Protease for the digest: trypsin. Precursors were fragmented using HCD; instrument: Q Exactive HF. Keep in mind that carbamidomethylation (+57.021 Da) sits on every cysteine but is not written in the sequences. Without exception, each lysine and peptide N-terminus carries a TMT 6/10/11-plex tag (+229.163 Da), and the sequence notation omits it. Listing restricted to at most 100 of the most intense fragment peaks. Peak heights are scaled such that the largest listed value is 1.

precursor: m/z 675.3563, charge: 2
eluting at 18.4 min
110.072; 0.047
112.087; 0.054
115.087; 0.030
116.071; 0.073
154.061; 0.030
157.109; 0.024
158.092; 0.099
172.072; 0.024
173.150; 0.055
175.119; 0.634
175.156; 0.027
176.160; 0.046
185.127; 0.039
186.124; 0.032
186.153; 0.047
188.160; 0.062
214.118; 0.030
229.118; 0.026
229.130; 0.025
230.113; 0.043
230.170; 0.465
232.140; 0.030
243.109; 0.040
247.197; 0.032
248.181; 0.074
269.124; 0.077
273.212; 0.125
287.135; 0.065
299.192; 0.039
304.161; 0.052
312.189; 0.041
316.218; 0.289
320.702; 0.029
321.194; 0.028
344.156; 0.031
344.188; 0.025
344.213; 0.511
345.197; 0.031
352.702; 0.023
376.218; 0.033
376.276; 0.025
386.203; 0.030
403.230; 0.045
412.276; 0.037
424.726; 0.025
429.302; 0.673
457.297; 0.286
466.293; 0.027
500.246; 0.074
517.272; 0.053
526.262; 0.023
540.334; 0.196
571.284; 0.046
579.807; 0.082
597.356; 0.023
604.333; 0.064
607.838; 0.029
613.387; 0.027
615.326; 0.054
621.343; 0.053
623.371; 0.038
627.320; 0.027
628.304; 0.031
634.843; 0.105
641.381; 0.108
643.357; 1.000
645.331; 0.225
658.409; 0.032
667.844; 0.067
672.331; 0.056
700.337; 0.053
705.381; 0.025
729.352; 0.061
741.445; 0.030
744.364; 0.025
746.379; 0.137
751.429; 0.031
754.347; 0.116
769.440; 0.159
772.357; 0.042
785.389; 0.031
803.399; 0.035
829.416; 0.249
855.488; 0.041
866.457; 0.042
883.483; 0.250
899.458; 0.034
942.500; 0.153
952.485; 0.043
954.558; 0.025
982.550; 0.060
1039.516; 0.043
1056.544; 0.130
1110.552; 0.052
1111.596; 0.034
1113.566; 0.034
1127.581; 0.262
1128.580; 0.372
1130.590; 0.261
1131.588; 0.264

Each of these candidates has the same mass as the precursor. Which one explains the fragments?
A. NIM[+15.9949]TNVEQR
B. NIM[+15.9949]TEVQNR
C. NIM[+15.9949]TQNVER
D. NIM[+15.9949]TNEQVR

Answer: C (NIM[+15.9949]TQNVER).

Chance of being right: 99%
Identified fragments: [(643.357, "prec-CH4SO++"), (429.302, "a2"), (175.119, "y1"), (344.213, "b1"), (230.170, "whole tag"), (316.218, "a1"), (457.297, "b2"), (883.483, "b6-CH4SO"), (829.416, "y7-CH4SO"), (645.331, "y5"), (540.334, "b3-CH4SO"), (769.440, "b5-CH4SO"), (942.500, "y8-CH4SO"), (746.379, "y6"), (641.381, "b4-CH4SO"), (158.092, "y1-NH3"), (500.246, "y4-NH3"), (287.135, "y2-NH3"), (604.333, "b3"), (729.352, "y6-NH3"), (982.550, "b7-CH4SO"), (112.087, "imm. R-NH3"), (517.272, "y4"), (304.161, "y2"), (403.230, "y3"), (1111.596, "b8-CH4SO"), (344.156, "internal TQN"), (628.304, "y5-NH3"), (386.203, "y3-NH3"), (627.320, "y5-H2O"), (705.381, "b4"), (157.109, "y1-H2O")]